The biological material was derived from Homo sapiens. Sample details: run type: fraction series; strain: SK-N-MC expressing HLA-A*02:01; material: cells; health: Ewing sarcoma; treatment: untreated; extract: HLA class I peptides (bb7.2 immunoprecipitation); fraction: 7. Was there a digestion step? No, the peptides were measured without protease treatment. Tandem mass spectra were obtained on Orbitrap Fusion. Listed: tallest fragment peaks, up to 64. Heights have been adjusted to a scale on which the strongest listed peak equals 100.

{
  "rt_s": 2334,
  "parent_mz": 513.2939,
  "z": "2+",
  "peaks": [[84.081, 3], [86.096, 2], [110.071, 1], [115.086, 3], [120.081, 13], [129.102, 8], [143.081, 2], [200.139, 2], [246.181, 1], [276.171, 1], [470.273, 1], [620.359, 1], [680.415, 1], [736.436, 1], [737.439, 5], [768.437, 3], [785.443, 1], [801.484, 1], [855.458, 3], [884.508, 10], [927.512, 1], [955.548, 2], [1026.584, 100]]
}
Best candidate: AAFGGTFKKV
Match probability: 0.90
Modifications: none
Precursor error: +2.6 ppm
Bond coverage: 3 of 9
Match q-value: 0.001
Observed mass: 1024.573 Da
Residues the ladder does not order: G4-K8, K9-V10
Peak assignments: y2 at 246.18; y7 at 736.44; b2 at 143.08; a2 at 115.09; immonium K-NH3 at 84.08; immonium F at 120.08